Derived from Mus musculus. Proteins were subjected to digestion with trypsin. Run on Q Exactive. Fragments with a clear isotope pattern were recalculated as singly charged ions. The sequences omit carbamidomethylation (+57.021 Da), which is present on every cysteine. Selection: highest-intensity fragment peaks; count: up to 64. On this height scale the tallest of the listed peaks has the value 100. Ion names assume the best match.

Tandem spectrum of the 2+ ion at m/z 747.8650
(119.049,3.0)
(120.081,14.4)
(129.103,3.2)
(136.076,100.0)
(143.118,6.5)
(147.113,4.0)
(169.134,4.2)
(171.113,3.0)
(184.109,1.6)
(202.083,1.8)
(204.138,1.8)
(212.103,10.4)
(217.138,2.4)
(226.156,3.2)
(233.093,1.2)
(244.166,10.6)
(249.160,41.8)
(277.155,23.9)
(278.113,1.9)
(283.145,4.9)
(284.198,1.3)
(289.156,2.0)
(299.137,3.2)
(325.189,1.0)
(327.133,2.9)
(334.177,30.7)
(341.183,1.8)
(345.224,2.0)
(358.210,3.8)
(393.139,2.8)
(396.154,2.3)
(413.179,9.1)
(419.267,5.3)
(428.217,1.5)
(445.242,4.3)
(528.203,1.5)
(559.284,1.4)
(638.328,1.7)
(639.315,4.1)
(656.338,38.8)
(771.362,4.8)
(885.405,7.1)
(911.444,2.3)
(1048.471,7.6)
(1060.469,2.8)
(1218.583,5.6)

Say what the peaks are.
[(147.113, "y1 +K"), (244.166, "y2 +P"), (358.210, "y3 +N"), (445.242, "y4 +S"), (559.284, "y5 +N"), (656.338, "y6 +P"), (771.362, "y7 +D"), (885.405, "y8 +N"), (1048.471, "y9 +Y"), (1218.583, "y11 +GL"), (277.155, "b2 +YL"), (334.177, "b3 +G"), (129.103, "y1-H2O"), (226.156, "y2-H2O"), (341.183, "y3-NH3"), (428.217, "y4-NH3"), (638.328, "y6-H2O"), (639.315, "y6-NH3"), (249.160, "a2"), (143.118, "internal LG-CO"), (171.113, "internal LG"), (184.109, "internal PN-CO"), (202.083, "internal NS"), (212.103, "internal PN"), (278.113, "internal YN"), (284.198, "internal LGL"), (299.137, "internal PNS"), (327.133, "internal NDP"), (393.139, "internal YND"), (413.179, "internal PNSN"), (136.076, "immonium Y")]

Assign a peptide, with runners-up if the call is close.
YLGLYNDPNSNPK [secure, 99%]

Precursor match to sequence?
theoretical_mz=747.8648; error=+0.3 ppm.

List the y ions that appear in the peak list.
y1, y2, y3, y4, y5, y6, y7, y8, y9 and y11.

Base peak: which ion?
m/z 136.076, ion immonium Y, the immonium ion of tyrosine.

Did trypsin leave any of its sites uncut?
Count: 0.